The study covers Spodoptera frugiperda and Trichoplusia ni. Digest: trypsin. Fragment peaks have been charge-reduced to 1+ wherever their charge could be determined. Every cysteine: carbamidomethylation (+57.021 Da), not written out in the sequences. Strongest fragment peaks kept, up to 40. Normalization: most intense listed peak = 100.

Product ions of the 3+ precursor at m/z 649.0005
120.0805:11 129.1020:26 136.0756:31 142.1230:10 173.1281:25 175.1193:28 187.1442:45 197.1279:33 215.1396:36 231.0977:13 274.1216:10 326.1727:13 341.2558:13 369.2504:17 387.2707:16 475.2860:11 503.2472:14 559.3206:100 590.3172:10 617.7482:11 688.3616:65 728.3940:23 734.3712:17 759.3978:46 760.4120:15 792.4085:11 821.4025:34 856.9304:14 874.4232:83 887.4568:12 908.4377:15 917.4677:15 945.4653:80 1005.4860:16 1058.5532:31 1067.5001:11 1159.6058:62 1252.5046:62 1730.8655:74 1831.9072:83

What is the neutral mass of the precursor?
M = (m/z − 1.00728) × 3 = 1943.980 Da.

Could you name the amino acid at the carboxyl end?
Arginine (R).

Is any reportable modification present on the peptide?
No, none to report.

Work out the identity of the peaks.
175.1193 y1 +R, 387.2707 y3 +VL, 559.3206 y5 +GD, 688.3616 y6 +E, 759.3978 y7 +A, 874.4232 y8 +D, 945.4653 y9 +A, 1058.5532 y10 +L, 1159.6058 y11 +T, 1730.8655 y16, 1831.9072 y17 +T, 215.1396 b2 +IT, 887.4568 b8, 792.4085 y15-H2O²⁺, 856.9304 y16-H2O²⁺, 197.1279 b2-H2O, 326.1727 b3-H2O, 187.1442 a2, 231.0977 int. TE

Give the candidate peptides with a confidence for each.
ITEEQGKTLADAEGDVLR (prob. 99%)

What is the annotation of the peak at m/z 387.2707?
You are looking at y3 at m/z 387.2707, which corresponds to the last 3 residues (VLR), charge 1+.